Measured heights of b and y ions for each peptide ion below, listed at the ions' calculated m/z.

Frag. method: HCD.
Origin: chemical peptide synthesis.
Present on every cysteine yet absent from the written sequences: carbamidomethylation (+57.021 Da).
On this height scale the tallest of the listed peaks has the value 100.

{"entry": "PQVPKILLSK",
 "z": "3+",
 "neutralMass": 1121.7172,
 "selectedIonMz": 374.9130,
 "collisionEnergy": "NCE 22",
 "peaks": [[147.1128, 17, "y1"], [226.1186, 39, "b2"], [230.6601, 6, "y4^2"], [234.1448, 35, "y2"], [275.6710, 21, "b5^2"], [287.2021, 35, "y5^2"], [325.1870, 57, "b3"], [332.2130, 50, "b6^2"], [347.2289, 58, "y3"], [351.2496, 3, "y6^2"], [388.7551, 16, "b7^2"], [399.7760, 34, "y7^2"], [422.2398, 14, "b4"], [445.2971, 6, "b8^2"], [449.3102, 38, "y8^2"], [460.3130, 100, "y4"], [513.3395, 20, "y9^2"], [550.3348, 24, "b5"], [573.3970, 33, "y5"], [663.4188, 6, "b6"], [701.4920, 3, "y6"], [776.5029, 2, "b7"], [798.5447, 13, "y7"]]}

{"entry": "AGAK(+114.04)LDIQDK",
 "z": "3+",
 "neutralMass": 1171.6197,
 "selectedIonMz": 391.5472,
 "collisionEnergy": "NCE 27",
 "peaks": [[129.0659, 35, "b2"], [147.1128, 19, "y1"], [200.1030, 13, "b3"], [221.6241, 13, "b4^2"], [252.1448, 8, "y4^2"], [262.1397, 54, "y2"], [278.1661, 2, "b5^2"], [309.6583, 2, "y5^2"], [335.6796, 6, "b6^2"], [366.2003, 2, "y6^2"], [390.1983, 55, "y3"], [442.2408, 32, "b4"], [487.2693, 24, "y7^2"], [503.2824, 71, "y4"], [522.7878, 26, "y8^2"], [551.2986, 9, "y9^2"], [555.3250, 9, "b5"], [618.3093, 100, "y5"], [670.3519, 22, "b6"], [731.3934, 51, "y6"], [783.4359, 2, "b7"], [973.5313, 2, "y7"]]}

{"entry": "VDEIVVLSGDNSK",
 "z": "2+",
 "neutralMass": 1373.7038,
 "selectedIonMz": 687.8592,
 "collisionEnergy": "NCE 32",
 "peaks": [[147.1128, 2, "y1"], [215.1026, 55, "b2"], [234.1448, 6, "y2"], [344.1452, 100, "b3"], [348.1878, 18, "y3"], [457.2293, 47, "b4"], [463.2147, 6, "y4"], [520.2361, 30, "y5"], [556.2977, 21, "b5"], [607.2682, 56, "y6"], [655.3661, 4, "b6"], [720.3522, 50, "y7"], [819.4207, 57, "y8"], [918.4891, 45, "y9"], [1031.5731, 8, "y10"], [1160.6157, 4, "y11"], [1275.6427, 3, "y12"]]}

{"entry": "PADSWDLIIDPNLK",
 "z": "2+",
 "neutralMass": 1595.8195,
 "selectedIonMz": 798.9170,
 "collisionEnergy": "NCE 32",
 "peaks": [[147.1128, 4, "y1"], [169.0972, 12, "b2"], [260.1969, 8, "y2"], [284.1241, 25, "b3"], [371.1561, 15, "b4"], [374.2398, 4, "y3"], [471.2926, 100, "y4"], [557.2354, 5, "b5"], [586.3195, 16, "y5"], [672.2624, 21, "b6"], [699.4036, 17, "y6"], [785.3464, 12, "b7"], [812.4876, 15, "y7"], [898.4305, 7, "b8"], [925.5717, 13, "y8"], [1011.5146, 2, "b9"], [1040.5986, 16, "y9"], [1126.5415, 5, "b10"], [1226.6780, 6, "y10"], [1313.7100, 4, "y11"], [1428.7369, 7, "y12"], [1499.7740, 4, "y13"]]}

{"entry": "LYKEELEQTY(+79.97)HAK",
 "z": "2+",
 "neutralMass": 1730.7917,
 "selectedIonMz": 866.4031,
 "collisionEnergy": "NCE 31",
 "peaks": [[218.1499, 9, "y2"], [355.2088, 14, "y3"], [534.2922, 27, "b4"], [663.3348, 14, "b5"], [699.2862, 11, "y5"], [728.3294, 100, "y11^2"], [757.8318, 10, "b11^2"], [793.3503, 14, "b12^2"], [809.8611, 41, "y12^2"], [956.3873, 29, "y7"], [1069.4714, 37, "y8"], [1198.5140, 27, "y9"], [1327.5566, 35, "y10"], [1455.6516, 10, "y11"]]}

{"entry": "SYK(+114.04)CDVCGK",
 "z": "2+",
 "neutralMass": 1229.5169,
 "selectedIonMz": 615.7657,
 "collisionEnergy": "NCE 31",
 "peaks": [[147.1128, 6, "y1"], [204.1343, 27, "y2"], [251.1026, 11, "b2"], [364.1649, 47, "y3"], [463.2333, 19, "y4"], [490.7180, 64, "y7^2"], [493.2405, 45, "b3"], [572.2497, 17, "y8^2"], [578.2603, 19, "y5"], [653.2712, 4, "b4"], [738.2909, 100, "y6"], [768.2981, 5, "b5"], [867.3665, 7, "b6"], [980.4288, 69, "y7"]]}

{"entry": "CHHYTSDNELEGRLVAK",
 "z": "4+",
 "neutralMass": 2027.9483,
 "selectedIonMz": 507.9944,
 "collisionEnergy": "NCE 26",
 "peaks": [[147.1128, 18, "y1"], [218.1499, 5, "y2"], [298.0968, 4, "b2"], [299.6132, 12, "b4^2"], [322.2161, 31, "y6^2"], [350.1370, 38, "b5^2"], [386.7374, 8, "y7^2"], [393.6530, 8, "b6^2"], [435.1558, 36, "b3"], [443.2794, 36, "y8^2"], [451.1665, 26, "b7^2"], [477.9195, 5, "y13^3"], [533.8917, 8, "b13^3"], [564.8222, 54, "y10^2"], [571.5864, 5, "b14^3"], [572.7093, 44, "b9^2"], [577.9602, 14, "y15^3"], [598.2191, 6, "b4"], [622.3357, 38, "y11^2"], [623.6465, 12, "y16^3"], [628.2882, 5, "b16^3"], [629.2513, 5, "b10^2"], [665.8517, 100, "y12^2"], [716.3755, 58, "y13^2"], [797.9072, 6, "y14^2"], [856.8759, 5, "b14^2"], [906.4101, 5, "b15^2"]]}

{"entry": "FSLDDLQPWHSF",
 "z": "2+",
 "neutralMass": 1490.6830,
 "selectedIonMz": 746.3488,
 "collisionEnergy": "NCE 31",
 "peaks": [[166.0863, 2, "y1"], [235.1077, 30, "b2"], [253.1183, 3, "y2"], [348.1918, 3, "b3"], [390.1772, 39, "y3"], [463.2187, 11, "b4"], [576.2565, 6, "y4"], [578.2457, 12, "b5"], [673.3093, 100, "y5"], [691.3297, 7, "b6"], [801.3679, 7, "y6"], [819.3883, 6, "b7"], [914.4519, 8, "y7"], [1029.4789, 10, "y8"], [1144.5059, 20, "y9"], [1257.5898, 13, "y10"], [1344.6219, 4, "y11"]]}